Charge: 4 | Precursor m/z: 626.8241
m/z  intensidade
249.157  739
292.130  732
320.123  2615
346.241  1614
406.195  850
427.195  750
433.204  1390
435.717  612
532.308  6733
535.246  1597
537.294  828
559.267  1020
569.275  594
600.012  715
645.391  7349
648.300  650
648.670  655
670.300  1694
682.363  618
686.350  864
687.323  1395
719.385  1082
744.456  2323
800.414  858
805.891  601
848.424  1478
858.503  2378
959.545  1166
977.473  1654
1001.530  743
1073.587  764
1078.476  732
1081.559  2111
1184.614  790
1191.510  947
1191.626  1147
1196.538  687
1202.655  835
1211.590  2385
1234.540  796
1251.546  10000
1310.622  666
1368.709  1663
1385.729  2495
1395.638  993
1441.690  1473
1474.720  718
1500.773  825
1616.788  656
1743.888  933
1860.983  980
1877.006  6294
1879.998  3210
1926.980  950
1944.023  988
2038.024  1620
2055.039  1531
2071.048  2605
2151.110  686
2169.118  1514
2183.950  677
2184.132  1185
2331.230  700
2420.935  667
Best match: NGFIQSLKDDPSQS[Formyl]TNVLGEAKK
Posterior probability: 0.25
Next best: NGFIQSLKDDPS[Formyl]QSTNVLGEAKK (0.10); none of these (0.65)
The peaks do not settle the modification site.
Neutral mass: 2503.267 Da
Fragment ions under the best match: 645.39 is y6, 532.31 is y5, 858.50 is y8, 744.46 is y7, 1368.71 is y13-H2O, 346.24 is y3, 2055.04 is y19-H2O, 2169.12 is y20-NH3, 959.55 is y9, 1926.98 is y18-H2O, 1202.66 is y11, 1184.61 is y11-H2O, 1616.79 is y15

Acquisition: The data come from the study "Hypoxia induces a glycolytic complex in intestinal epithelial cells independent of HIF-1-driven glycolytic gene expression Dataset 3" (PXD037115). The sample under study is from Homo sapiens. Conditions of this sample: strain: Caco-2; material: cells. The proteins underwent trypsin digestion. Instrument: Q Exactive. These are deconvoluted peaks, so an ion of higher charge, the precursor included, can appear at its 1+ m/z.